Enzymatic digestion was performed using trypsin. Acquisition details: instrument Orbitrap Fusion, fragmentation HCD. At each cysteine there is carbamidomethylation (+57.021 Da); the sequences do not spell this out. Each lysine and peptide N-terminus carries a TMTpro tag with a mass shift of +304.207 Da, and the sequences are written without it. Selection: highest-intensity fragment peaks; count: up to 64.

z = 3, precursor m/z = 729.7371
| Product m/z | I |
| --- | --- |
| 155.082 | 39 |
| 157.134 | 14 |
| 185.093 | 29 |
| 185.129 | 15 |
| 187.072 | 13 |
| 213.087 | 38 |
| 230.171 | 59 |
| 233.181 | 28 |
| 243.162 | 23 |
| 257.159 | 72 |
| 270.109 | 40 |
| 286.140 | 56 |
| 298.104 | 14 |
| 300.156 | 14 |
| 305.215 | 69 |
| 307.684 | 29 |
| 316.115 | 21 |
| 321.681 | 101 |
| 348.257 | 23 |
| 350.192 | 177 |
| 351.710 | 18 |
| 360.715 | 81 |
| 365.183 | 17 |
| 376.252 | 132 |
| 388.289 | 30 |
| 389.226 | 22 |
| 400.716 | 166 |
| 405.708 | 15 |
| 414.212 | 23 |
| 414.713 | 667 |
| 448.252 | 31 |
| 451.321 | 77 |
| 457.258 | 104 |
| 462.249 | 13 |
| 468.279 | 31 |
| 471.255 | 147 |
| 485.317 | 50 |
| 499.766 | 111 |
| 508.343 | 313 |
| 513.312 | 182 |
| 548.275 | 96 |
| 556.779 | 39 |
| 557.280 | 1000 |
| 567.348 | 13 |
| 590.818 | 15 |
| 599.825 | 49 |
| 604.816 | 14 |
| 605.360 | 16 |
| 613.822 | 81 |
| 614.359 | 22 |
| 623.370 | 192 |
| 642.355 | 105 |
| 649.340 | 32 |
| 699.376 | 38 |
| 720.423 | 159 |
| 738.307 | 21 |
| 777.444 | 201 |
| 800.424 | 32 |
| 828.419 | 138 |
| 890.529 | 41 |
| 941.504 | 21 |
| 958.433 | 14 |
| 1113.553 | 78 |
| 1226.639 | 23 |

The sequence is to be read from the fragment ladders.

The uncharged mass of the precursor at m/z 729.7371 (3+) is 2186.189 Da.

From the C-terminus, the y series, with water plus one proton (19.018) as its origin:
y1 451.321: +432.303 = K(+304.21)
y2 508.343: +57.022 = G
y3 623.370: +115.027 = D
y4 720.423: +97.053 = P
y5 777.444: +57.021 = G
y6 890.529: +113.085 = L/I
From the last y ion to the whole peptide (MH+): 1296.67 = unidentified residues

b ladder (N-terminus first), start = proton (1.007):
b1 376.252: +375.245 = A with the terminal +304.21
b2 513.312: +137.060 = H
b3 642.355: +129.043 = E
b4 699.376: +57.021 = G
b5 828.419: +129.043 = E
b6 941.504: +113.085 = L/I
b8 1113.553: +172.049 = possibly D + G (order not shown)
b9 1226.639: +113.086 = L/I

b 1226.639 plus y 890.529 differs from the neutral mass plus two protons by 71.04 = A

So far the sequence reads AHEGEL<172.049>LALGPDGK, with masses in place of the unread parts. Mass does not tell L from I, so L stands for either.

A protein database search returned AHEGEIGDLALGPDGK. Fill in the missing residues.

Gap 172.049 -> GD (172.048)
Total: 2186.183 Da calculated, 2186.189 Da from the precursor.

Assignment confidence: 0.99
Explained peaks: GP internal at 155.082, LA-CO internal at 157.134, PD-CO internal at 185.093, LA internal at 185.129, EG internal at 187.072, PD internal at 213.087, b(2) 2+ at 257.159, GPD internal at 270.109, IGD internal at 286.140, EGE-H2O internal at 298.104, GEI internal at 300.156, cleaved tag at 305.215, EGE internal at 316.115, b(3) 2+ at 321.681, a(1) at 348.257, b(4) 2+ at 350.192, y(4)-H2O 2+ at 351.710, y(4) 2+ at 360.715, b(1) at 376.252, y(5) 2+ at 389.226, b(5)-H2O 2+ at 405.708, b(5) 2+ at 414.713, y(1) at 451.321, b(6)-H2O 2+ at 462.249, b(6) 2+ at 471.255, a(2) at 485.317, b(7) 2+ at 499.766, y(2) at 508.343, b(2) at 513.312, b(8)-H2O 2+ at 548.275, b(8) 2+ at 557.280, b(9)-H2O 2+ at 604.816, y(3)-H2O at 605.360, b(9) 2+ at 613.822, a(3) at 614.359, y(3) at 623.370, b(3) at 642.355, b(10) 2+ at 649.340, b(4) at 699.376, y(4) at 720.423, y(5) at 777.444, a(5) at 800.424, b(5) at 828.419, y(6) at 890.529, b(6) at 941.504, b(8) at 1113.553, b(9) at 1226.639